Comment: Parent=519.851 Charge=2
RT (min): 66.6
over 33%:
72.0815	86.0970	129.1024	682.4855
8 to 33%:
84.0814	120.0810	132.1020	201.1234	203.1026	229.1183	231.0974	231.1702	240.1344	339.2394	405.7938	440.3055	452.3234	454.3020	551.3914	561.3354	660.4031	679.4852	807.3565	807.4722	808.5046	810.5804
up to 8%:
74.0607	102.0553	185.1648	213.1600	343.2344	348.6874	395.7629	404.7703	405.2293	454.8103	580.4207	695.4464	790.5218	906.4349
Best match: VEKPLKLVL (prob. 0.99)
Explained intensity: 54%
Bond coverage: 5 of 8
Taxon: Homo sapiens
Observed mass: 1037.687 Da
Peak annotations:
mz,ion
72.0815,imm V
86.0970,imm L/I
682.4855,y6
201.1234,a2
229.1183,b2
132.1020,y1
405.7938,y7^2+
551.3914,int. PLKLV
84.0814,imm K-17
231.1702,y2
810.5804,y7
339.2394,int. KPL
452.3234,int. PLKL
454.3020,b8^2+
213.1600,y2-18
395.7629,b7-18^2+
695.4464,b6
404.7703,b7^2+
790.5218,b7-18
102.0553,imm E

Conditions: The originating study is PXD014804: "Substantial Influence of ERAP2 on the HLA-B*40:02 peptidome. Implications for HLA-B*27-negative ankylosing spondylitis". This sample is of Homo sapiens origin. The sample: strain: HMy2.C1R transfected with HLA-B*40:02; material: B lymphoblastoid cells; extract: HLA class I-bound peptides (W6/32 immunoaffinity, acid elution). Keep in mind that nobody digested this sample with a protease before measuring it. Tandem mass spectra were obtained on Q Exactive by means of HCD fragmentation.